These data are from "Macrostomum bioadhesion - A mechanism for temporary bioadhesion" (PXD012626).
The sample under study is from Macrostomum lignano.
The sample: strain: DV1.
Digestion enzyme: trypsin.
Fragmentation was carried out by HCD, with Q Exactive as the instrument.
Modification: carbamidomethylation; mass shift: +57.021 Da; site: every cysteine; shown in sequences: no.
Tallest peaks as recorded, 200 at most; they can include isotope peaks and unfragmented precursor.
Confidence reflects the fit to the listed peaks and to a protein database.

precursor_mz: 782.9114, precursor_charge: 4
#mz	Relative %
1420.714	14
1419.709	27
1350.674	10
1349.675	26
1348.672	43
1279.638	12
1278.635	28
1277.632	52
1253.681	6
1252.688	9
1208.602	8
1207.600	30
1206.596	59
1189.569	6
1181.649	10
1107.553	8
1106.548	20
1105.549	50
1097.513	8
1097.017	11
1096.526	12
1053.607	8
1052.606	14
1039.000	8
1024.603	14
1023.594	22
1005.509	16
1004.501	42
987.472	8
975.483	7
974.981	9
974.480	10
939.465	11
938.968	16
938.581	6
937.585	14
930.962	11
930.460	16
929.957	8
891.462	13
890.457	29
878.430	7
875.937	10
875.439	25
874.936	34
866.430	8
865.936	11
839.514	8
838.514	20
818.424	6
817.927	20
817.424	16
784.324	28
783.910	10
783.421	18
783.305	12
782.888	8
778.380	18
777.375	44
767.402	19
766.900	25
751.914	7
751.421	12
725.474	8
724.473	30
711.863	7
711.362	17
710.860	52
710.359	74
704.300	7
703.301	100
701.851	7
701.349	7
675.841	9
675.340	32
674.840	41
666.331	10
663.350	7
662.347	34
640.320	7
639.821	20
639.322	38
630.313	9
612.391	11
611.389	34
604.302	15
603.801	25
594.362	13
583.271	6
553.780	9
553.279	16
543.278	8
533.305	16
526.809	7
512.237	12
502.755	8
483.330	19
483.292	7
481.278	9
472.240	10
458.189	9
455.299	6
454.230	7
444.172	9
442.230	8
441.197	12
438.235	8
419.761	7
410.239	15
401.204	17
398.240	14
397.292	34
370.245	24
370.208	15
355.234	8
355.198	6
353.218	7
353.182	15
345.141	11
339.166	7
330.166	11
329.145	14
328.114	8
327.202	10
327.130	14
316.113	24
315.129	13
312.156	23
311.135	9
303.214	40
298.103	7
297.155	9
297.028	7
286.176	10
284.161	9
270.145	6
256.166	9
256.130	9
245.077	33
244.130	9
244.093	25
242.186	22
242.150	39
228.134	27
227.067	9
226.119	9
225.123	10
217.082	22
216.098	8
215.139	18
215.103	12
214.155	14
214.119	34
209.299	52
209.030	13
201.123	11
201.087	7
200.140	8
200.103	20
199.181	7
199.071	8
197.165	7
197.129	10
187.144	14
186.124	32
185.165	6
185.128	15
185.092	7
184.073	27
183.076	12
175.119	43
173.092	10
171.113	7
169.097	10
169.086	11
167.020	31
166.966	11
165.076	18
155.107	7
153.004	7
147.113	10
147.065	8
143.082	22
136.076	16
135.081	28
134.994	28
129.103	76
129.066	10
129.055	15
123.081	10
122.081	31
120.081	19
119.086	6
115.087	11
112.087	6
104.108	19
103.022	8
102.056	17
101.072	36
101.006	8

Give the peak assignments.
y1: 175.12
y2: 303.21
y4: 533.31
y5: 662.35
y6: 777.38
y7: 890.46
y8: 1004.50
y8(2+): 502.76
y9: 1105.55
y9(2+): 553.28
y10: 1206.60
y10(2+): 603.80
y11: 1277.63
y11(2+): 639.32
y12: 1348.67
y12(2+): 674.84
y13: 1419.71
y13(2+): 710.36
y14(2+): 766.90
y15(2+): 817.42
y16(2+): 874.94
y17(2+): 938.97
y18(2+): 974.48
y19(2+): 1039.00
y20(2+): 1096.53
b2: 242.19
b3: 370.25
b4: 483.33
b5: 611.39
b6: 724.47
b7: 838.51
b7(2+): 419.76
b8: 937.59
b9: 1052.61
b9(2+): 526.81
b10: 1181.65
b11: 1252.69
y8-17: 987.47
y10-17: 1189.57
y11-18(2+): 630.31
y12-17(2+): 666.33
y13-18(2+): 701.35
y13-17(2+): 701.85
y16-18(2+): 865.94
y17-18(2+): 929.96
y17-17(2+): 930.46
b3-17: 353.22
b5-17: 594.36
int. AA-28: 115.09
int. AA: 143.08
int. AT: 173.09
int. EA-18: 183.08
int. LA: 185.13
int. NV-28: 186.12
int. TL-28: 187.14
int. TL-18: 197.13
int. DT-18: 199.07
int. AQ: 200.10
int. IN-28: 200.14
int. EA: 201.09
int. NV: 214.12
int. QL-28: 214.16
int. VD: 215.10
int. TL: 215.14
int. TN: 216.10
int. DT: 217.08
int. AAT-18: 226.12
int. DE-18: 227.07
int. IN: 228.13
int. QL: 242.15
int. QD: 244.09
int. AAT: 244.13
int. DE: 245.08
int. LAA: 256.17
int. TLA: 286.18
int. DEA-18: 298.10
int. DTL-18: 312.16
int. AQD: 315.13
int. DEA: 316.11
int. QDT-18: 327.13
int. INV: 327.20
int. NVD: 329.15
int. DTL: 330.17
int. QDT: 345.14
int. LQI: 355.23
int. QLQ: 370.21
int. DTLA: 401.20
int. INVD: 442.23
int. DEAQ: 444.17
int. NVDE: 458.19
int. QLQI: 483.29
Q immonium: 101.07
E immonium: 102.06
R-17 immonium: 112.09
y9(2+) 13C: 553.78
y10(2+) 13C: 604.30
b5 13C: 612.39
y11(2+) 13C: 639.82
y11(2+) 13C2: 640.32
y5 13C: 663.35
y12(2+) 13C: 675.34
y12(2+) 13C2: 675.84
y13(2+) 13C: 710.86
y13(2+) 13C2: 711.36
y13(2+) 13C3: 711.86
b6 13C: 725.47
y14(2+) 13C: 767.40
y6 13C: 778.38
y15(2+) 13C: 817.93
y15(2+) 13C2: 818.42
b7 13C: 839.51
y16-18(2+) 13C: 866.43
y16(2+) 13C: 875.44
y16(2+) 13C2: 875.94
y7 13C: 891.46
y17-17(2+) 13C: 930.96
b8 13C: 938.58
y17(2+) 13C: 939.47
y18(2+) 13C: 974.98
y18(2+) 13C2: 975.48
y8 13C: 1005.51
b9 13C: 1053.61
y9 13C: 1106.55
y9 13C2: 1107.55
y10 13C: 1207.60
y10 13C2: 1208.60
y11 13C: 1278.64
y11 13C2: 1279.64
y12 13C: 1349.68
y12 13C2: 1350.67
y13 13C: 1420.71

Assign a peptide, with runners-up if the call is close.
LKQLQINVDEAQDTLAAATTNLDETEKR
Certainty: 99%